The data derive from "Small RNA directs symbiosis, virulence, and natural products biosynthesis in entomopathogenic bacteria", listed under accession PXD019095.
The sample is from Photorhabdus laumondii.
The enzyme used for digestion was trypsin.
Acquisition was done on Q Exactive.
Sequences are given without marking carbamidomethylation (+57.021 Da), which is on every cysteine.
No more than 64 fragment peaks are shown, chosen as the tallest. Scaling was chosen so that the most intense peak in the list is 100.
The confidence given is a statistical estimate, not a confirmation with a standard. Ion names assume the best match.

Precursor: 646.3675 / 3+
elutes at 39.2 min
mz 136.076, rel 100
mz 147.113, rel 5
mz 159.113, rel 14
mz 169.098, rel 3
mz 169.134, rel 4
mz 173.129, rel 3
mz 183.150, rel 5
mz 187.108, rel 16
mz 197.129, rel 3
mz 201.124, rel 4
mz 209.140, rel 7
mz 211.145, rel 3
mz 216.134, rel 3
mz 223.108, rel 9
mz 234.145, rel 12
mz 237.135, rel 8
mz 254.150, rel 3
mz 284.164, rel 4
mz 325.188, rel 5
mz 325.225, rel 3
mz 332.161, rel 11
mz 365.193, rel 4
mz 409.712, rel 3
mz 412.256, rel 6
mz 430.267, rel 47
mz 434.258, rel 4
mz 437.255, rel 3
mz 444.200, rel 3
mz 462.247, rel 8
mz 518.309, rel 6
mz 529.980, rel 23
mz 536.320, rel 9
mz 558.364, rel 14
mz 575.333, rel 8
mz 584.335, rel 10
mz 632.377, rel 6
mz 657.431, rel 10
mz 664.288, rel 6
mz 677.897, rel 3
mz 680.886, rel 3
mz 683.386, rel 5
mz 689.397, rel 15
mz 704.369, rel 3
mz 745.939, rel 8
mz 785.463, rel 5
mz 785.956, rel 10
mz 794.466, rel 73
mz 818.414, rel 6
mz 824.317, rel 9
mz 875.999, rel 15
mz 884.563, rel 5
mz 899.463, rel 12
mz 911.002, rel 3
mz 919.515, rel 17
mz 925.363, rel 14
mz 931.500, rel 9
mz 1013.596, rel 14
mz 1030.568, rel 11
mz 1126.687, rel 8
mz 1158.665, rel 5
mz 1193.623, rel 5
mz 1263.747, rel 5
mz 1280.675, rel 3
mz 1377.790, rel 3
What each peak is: 147.113 y1, 234.145 y2, 430.267 y4, 558.364 y5, 657.431 y6, 884.563 y8, 1013.596 y9, 1126.687 y10, 1263.747 y11, 632.377 y11 2+, 1377.790 y12, 689.397 y12 2+, 745.939 y13 2+, 794.466 y14 2+, 529.980 y14 3+, 875.999 y15 2+, 584.335 y15 3+, 919.515 y16 2+, 187.108 b2, 1280.675 b11, 216.134 y2-H2O, 412.256 y4-H2O, 680.886 y12-NH3 2+, 785.463 y14-H2O 2+, 785.956 y14-NH3 2+, 911.002 y16-NH3 2+, 169.098 b2-H2O, 332.161 b3-H2O, 159.113 a2, 169.134 int. PV-CO, 183.150 int. PI-CO, 197.129 int. PV, 211.145 int. PI, 284.164 int. PVS, 325.188 int. PIN, 325.225 int. VKP, 365.193 int. INH, 462.247 int. PINH, 575.333 int. PINHI, 704.369 int. PINHIE, 136.076 Imm-Y
Best match: VSYPINHIENIVKPVSK [confident, 99%]
PTMs: none
Chemical formula: C89H145N23O25
Calculated mass: 1936.0782 Da
Matched intensity: 78%
Protein match: Phosphoenolpyruvate carboxykinase (ATP) (pckA, Q7NA45)
Observed mass: 1936.081 Da
Order taken from the database: N10-I11, P14-V15
Further peaks fit a co-eluting peptide: HVVTVFTDITCGYCHK (3+, m/z 646.31): 237.135 b2, 437.255 b4, 444.200 y3, 536.320 b5, 664.288 y5, 683.386 b6, 824.317 y6, 899.463 b8, 925.363 y7